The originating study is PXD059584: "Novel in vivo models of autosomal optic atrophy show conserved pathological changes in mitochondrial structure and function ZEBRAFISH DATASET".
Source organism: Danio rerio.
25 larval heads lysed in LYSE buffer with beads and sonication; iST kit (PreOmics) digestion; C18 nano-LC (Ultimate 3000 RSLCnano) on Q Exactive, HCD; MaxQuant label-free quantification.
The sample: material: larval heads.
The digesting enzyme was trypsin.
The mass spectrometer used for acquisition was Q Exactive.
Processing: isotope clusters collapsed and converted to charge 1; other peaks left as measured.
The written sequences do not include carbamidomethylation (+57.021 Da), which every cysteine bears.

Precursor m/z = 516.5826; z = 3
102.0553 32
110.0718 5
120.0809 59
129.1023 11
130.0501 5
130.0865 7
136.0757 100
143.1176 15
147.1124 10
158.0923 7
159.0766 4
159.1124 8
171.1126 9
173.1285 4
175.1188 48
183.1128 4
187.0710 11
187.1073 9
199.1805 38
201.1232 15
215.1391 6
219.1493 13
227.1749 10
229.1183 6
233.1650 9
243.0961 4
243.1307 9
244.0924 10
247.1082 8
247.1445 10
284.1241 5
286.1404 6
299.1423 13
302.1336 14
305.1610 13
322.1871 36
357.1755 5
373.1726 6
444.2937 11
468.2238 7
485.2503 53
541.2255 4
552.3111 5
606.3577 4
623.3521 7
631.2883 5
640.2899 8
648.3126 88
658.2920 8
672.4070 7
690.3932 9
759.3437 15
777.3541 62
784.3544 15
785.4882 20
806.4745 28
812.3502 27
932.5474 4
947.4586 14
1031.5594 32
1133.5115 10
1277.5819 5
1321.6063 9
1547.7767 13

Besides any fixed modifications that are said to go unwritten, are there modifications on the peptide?
No modification to report.

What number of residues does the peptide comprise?
It has 13 residues.

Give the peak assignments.
y1 +R = 175.1188 | y2 +F = 322.1871 | y3 +Y = 485.2503 | y3^2+ = 243.1307 | y4 +Y = 648.3126 | y5 +E = 777.3541 | y7 +GL = 947.4586 | b2 +VS = 187.1073 | b3 +D = 302.1336 | y1-17 = 158.0923 | y2-17 = 305.1610 | y3-17 = 468.2238 | y4-17 = 631.2883 | y5-18 = 759.3437 | b3-18 = 284.1241 | b7-18 = 640.2899 | a2 = 159.1124 | internal LG-28 = 143.1176 | internal GE-28 = 159.0766 | internal LG = 171.1126 | internal GE = 187.0710 | internal DL-28 = 201.1232 | internal DL = 229.1183 | internal GEG = 244.0924 | internal DLG = 286.1404 | internal LGEG = 357.1755 | internal SDLG = 373.1726 | imm E = 102.0553 | imm F = 120.0809 | imm Y = 136.0757

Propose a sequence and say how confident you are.
1. VSDLGEGLEYYFR (prob. 0.99)

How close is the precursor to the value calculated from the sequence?
Theoretical m/z 516.5841; mass error -2.8 ppm.

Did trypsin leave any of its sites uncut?
It has none.